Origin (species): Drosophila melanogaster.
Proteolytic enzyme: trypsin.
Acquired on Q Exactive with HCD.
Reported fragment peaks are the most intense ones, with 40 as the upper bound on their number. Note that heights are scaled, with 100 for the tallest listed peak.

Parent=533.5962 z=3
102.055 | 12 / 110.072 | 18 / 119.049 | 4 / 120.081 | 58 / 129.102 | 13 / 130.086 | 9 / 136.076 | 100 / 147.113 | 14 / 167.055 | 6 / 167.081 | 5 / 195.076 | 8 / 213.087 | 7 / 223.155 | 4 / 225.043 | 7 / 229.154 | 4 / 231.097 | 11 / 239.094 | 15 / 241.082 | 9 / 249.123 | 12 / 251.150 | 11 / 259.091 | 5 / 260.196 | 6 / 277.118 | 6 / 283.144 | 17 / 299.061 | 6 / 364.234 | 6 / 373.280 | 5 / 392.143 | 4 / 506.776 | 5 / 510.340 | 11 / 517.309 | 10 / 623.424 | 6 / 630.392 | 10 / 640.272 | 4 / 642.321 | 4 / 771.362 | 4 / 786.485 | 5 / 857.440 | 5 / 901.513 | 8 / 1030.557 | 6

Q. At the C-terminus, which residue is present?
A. It is lysine (K).

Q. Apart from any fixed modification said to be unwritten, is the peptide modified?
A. No.

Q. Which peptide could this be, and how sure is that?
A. EEYFEDYLHLLK
Confidence: 99%
Lower-ranked matches: none found

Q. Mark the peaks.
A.
a1 102.055
H immonium 110.072
F immonium 120.081
y1-H2O 129.102
y1-NH3 130.086
Y immonium 136.076
y1 147.113
internal LH-CO 223.155
a2 231.097
b2-H2O 241.082
internal FE-CO 249.123
internal LH 251.150
b2 259.091
y2 260.196
internal FE 277.118
internal LHL 364.234
y3 373.280
internal FED 392.143
y8-H2O++ 506.776
y4 510.340
y5 623.424
y6 786.485
y7 901.513
y8 1030.557

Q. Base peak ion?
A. The peak at m/z 136.076 comes from Y immonium, that is, the immonium ion of tyrosine.

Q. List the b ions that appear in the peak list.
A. b2.

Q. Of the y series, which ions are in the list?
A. y1, y2, y3, y4, y5, y6, y7 and y8.

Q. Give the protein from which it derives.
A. Factor interacting with poly(A) polymerase 1 (Fip1, Q9VN31), residues 573 to 584.